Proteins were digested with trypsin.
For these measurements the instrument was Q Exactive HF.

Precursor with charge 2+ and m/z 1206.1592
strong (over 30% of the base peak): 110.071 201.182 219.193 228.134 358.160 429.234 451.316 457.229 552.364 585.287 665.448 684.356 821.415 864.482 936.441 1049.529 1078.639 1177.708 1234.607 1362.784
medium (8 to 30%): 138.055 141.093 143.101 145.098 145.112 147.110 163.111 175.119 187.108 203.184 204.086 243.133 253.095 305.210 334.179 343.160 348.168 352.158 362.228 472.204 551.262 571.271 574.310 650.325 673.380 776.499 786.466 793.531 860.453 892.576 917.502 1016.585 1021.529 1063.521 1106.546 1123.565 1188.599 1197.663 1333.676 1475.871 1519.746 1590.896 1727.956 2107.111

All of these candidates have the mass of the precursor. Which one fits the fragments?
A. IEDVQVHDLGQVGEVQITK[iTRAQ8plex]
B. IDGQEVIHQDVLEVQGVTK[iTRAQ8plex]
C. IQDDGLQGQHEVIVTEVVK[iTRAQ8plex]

Result: A, IEDVQVHDLGQVGEVQITK[iTRAQ8plex]. Compare the matched b and y ions: 23 for A, 4 for B and 2 for C.

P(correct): 99%
Ion assignments:
552.364	y2
451.316	y1
358.160	b3
936.441	b8
1078.639	y7
1362.784	y10
864.482	y13 2+
665.448	y3
585.287	b5
1049.529	b9
457.229	b4
110.071	imm(H)
821.415	b7
684.356	b6
1177.708	y8
228.134	internal VQ
1234.607	b11
429.234	a4
343.160	internal DVQ
243.133	b2
253.095	internal HD
892.576	y5
1590.896	y12
1727.956	y13
305.210	whole tag
1475.871	y11
1333.676	b12
472.204	internal EDVQ
1106.546	b10
1519.746	b14
1021.529	a9
673.380	y10-NH3 2+